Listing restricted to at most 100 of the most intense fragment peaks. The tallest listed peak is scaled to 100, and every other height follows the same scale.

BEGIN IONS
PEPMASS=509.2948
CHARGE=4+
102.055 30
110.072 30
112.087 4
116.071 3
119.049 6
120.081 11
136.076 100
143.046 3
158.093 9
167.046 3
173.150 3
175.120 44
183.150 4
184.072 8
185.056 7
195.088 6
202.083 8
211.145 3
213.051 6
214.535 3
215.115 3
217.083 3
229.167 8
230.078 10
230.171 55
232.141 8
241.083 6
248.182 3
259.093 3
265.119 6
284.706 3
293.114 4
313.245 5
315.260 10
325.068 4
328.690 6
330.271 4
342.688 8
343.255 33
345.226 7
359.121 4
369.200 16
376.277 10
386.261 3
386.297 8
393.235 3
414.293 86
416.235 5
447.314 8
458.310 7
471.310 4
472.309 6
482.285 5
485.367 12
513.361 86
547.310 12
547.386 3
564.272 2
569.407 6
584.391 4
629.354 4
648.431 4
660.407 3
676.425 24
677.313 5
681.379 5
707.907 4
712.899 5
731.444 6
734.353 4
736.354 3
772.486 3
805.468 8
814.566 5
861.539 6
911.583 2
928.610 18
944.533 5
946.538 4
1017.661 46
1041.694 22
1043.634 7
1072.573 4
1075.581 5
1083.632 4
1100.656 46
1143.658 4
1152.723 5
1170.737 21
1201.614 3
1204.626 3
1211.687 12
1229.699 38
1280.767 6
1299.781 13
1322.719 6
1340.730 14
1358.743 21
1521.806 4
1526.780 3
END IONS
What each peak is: 136.076 is immonium Y, 513.361 is b3, 414.293 is b2, 230.171 is whole tag, 1100.656 is y8, 175.120 is y1, 1229.699 is y9, 343.255 is b1, 102.055 is immonium E, 110.072 is immonium H, 676.425 is b4, 1358.743 is y10, 369.200 is y3, 1340.730 is y10-H2O, 485.367 is a3, 1211.687 is y9-H2O, 120.081 is immonium F, 315.260 is a1, 158.093 is y1-NH3, 805.468 is b5, 386.297 is a2, 1043.634 is y7, 472.309 is GGK[TMT6plex] internal, 265.119 is YE-CO internal, 195.088 is GH internal, 241.083 is EE-H2O internal, 482.285 is y4, 1083.632 is y8-NH3, 629.354 is y5, 112.087 is immonium R-NH3, 293.114 is YE internal, 1521.806 is y11, 648.431 is a4, 259.093 is EE internal
Proposed peptide: [TMT6plex]-IAVYEEGGK[TMT6plex]FIGHR
ID confidence: 0.98
PTMs: a TMT 6/10/11-plex tag on the N-terminus and a TMT 6/10/11-plex tag on K9; Chemical formula: C88[13C]8H150N22[15N]2O24; Calculated mass: 2033.1464 Da; Mass error: +1.8 ppm; Source protein: 1-phosphatidylinositol 4,5-bisphosphate phosphodiesterase beta-1 (PLCB1, Q9NQ66); Position in protein: 747-760; Species: Homo sapiens; Residues the ladder does not order: G8-K9, G12-H13

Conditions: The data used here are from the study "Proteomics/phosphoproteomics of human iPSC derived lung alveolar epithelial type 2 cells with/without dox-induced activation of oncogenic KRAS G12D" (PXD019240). The sample analysed here came from Homo sapiens. Recorded for this sample: strain: iPSC line with NKX2-1 GFP and SFTPC tdTomato reporters; material: iPSC-derived alveolar epithelial type 2 cells; genotype: doxycycline-inducible KRAS G12D in AAVS1; extract: whole proteome; tmt mix: doxycycline vs vehicle. Peptides were generated by digestion with trypsin. Instrument: Q Exactive HF-X. Note that fragments of known charge are reported as if singly charged.